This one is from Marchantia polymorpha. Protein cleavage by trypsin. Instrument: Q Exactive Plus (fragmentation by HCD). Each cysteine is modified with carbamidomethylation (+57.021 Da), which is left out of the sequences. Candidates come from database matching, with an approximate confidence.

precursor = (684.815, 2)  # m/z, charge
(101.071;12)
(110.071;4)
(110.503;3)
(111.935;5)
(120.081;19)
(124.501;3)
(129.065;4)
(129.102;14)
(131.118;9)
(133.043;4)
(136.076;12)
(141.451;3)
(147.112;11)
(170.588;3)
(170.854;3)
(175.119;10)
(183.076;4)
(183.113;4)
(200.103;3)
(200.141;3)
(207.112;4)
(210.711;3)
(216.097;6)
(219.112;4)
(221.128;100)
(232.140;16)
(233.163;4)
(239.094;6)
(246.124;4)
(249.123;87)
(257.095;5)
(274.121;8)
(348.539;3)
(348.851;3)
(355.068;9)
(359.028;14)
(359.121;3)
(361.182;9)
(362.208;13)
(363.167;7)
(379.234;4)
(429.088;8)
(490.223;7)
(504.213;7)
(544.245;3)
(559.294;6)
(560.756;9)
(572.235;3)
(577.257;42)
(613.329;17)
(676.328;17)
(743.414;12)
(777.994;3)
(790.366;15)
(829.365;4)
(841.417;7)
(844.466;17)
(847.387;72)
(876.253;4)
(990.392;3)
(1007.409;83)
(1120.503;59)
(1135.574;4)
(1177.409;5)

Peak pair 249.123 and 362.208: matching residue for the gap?
The step is 113.085; leucine or isoleucine (L/I) has residue mass 113.084 and matches it.

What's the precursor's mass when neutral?
1367.615 Da [(m/z − 1.00728) × 2].

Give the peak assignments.
m/z 175.119: y1 +R
m/z 232.140: y2 +G
m/z 361.182: y3 +E
m/z 490.223: y4 +E
m/z 577.257: y5 +S
m/z 676.328: y6 +V
m/z 790.366: y7 +N
m/z 847.387: y8 +G
m/z 504.213: y9++ +C
m/z 1120.503: y10 +L
m/z 560.756: y10++
m/z 249.123: b2 +TF
m/z 362.208: b3 +L
m/z 990.392: y9-NH3
m/z 221.128: a2
m/z 274.121: internal-LC
m/z 120.081: imm F
m/z 133.043: imm C(cam)

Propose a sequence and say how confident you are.
TFLCGNVSEEGR
Conf.: 99%

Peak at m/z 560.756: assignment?
m/z 560.756 = y10++; the last 10 residues (LCGNVSEEGR), charge 2+.

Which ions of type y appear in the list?
y1, y2, y3, y4, y5, y6, y7, y8, y9 and y10.

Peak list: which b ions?
b2 and b3.